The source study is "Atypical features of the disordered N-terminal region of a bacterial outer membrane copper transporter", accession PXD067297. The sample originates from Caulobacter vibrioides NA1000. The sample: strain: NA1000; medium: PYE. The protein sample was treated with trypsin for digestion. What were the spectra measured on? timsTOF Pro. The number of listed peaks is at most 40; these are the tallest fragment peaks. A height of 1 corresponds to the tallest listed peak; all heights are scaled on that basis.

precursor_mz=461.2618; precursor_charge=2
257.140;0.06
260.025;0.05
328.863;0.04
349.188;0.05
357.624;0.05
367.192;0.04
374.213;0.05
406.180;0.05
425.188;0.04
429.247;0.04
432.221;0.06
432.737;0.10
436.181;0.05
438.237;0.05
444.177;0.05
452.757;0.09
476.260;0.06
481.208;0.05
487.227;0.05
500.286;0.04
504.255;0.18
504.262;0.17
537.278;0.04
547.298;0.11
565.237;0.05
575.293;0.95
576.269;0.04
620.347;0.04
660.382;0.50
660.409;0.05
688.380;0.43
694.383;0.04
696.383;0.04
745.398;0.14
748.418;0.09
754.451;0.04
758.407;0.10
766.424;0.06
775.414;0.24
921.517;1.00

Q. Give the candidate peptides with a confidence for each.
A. ARFEAISK
Estimated probability: 99%

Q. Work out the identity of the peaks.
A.
547.30,y_5
694.38,y_6
504.26,b_4
575.29,b_5
688.38,b_6
775.41,b_7
487.23,b_4-NH3
476.26,a_4
660.38,a_6
452.76,prec-NH3 2+
921.52,prec